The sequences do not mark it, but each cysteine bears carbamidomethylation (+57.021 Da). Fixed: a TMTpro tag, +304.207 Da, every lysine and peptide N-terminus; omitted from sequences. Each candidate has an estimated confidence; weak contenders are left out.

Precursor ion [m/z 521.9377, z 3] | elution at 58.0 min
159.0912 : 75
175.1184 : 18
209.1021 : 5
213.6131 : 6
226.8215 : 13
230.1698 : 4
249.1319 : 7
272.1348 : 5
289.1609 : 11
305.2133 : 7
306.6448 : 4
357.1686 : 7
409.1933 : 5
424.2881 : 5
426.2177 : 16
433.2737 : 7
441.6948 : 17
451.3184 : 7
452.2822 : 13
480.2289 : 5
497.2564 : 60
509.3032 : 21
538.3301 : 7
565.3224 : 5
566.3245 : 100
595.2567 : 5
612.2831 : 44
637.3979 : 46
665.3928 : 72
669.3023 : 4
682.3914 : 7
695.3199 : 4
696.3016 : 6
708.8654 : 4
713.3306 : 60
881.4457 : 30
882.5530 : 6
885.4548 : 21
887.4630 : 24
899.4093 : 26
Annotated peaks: [(175.1184, "y1"), (289.1609, "y2"), (426.2177, "y3"), (213.6131, "y3²⁺"), (497.2564, "y4"), (249.1319, "y4²⁺"), (612.2831, "y5"), (306.6448, "y5²⁺"), (713.3306, "y6"), (357.1686, "y6²⁺"), (899.4093, "y7"), (452.2822, "b1"), (509.3032, "b2"), (566.3245, "b3"), (665.3928, "b4"), (272.1348, "y2-NH3"), (409.1933, "y3-NH3"), (480.2289, "y4-NH3"), (595.2567, "y5-NH3"), (695.3199, "y6-H2O"), (696.3016, "y6-NH3"), (441.6948, "y7-NH3²⁺"), (424.2881, "a1"), (538.3301, "a3"), (637.3979, "a4"), (209.1021, "int. AH"), (159.0912, "imm. W"), (305.2133, "cleaved tag")]
Proposed sequence: FGGVWTDAHNR
Estimated probability: 0.99
Mods: only the fixed ones
Theoretical neutral mass: 1562.7915 Da
Precursor error: -0.1 ppm
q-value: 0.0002
Protein: Mannose-1-phosphate guanyltransferase (Bd0153, Q6MRD5)
Taxon: Bdellovibrio bacteriovorus
Neutral mass: 1562.791 Da
Residues the ladder does not order: none

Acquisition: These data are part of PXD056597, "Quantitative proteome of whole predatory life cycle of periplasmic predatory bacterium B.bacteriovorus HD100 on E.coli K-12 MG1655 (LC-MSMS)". In terms of species, the sample is from Bdellovibrio bacteriovorus HD100. Conditions of this sample: strain: HD100 and K-12 MG1655; material: cell pellet; genotype: wild type; medium: Ca/HEPES buffer. The proteins were cleaved with trypsin. Source instrument: Orbitrap Fusion Lumos.